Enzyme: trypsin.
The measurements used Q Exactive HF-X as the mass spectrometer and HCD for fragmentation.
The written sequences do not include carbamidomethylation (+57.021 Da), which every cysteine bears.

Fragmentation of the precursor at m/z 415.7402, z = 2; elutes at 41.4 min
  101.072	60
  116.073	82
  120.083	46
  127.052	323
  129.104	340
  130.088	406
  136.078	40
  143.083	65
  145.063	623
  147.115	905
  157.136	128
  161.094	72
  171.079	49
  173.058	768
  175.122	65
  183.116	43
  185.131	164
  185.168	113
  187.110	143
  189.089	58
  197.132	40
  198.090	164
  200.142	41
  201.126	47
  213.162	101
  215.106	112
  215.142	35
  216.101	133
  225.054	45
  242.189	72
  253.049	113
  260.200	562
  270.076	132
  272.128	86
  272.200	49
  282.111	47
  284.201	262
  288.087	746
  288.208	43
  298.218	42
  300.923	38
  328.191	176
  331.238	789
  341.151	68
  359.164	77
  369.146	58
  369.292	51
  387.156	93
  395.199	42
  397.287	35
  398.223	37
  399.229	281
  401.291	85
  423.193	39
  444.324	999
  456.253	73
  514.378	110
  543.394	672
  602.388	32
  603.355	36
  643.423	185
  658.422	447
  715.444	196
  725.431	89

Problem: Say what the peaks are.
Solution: 147.115 [y1+ +K], 260.200 [y2+ +I], 331.238 [y3+ +A], 444.324 [y4+ +L], 543.394 [y5+ +V], 272.200 [y5++], 658.422 [y6+ +D], 715.444 [y7+ +G], 173.058 [b2+ +DG], 288.087 [b3+ +D], 387.156 [b4+ +V], 129.104 [y1-H2O+], 130.088 [y1-NH3+], 242.189 [y2-H2O+], 270.076 [b3-H2O+], 369.146 [b4-H2O+], 145.063 [a2+], 359.164 [a4+], 157.136 [int LA-CO], 185.131 [int LA], 185.168 [int VL-CO], 187.110 [int DV-CO], 213.162 [int VL], 215.106 [int DV], 272.128 [int GDV], 284.201 [int VLA], 298.218 [int LAI], 328.191 [int DVL], 397.287 [int VLAI], 399.229 [int DVLA]

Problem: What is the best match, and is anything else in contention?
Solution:
* DGDVLAIK	confident, 99%

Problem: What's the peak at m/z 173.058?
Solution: The signal at m/z 173.058 is annotated b2+: the first 2 residues (DG), charge 1+.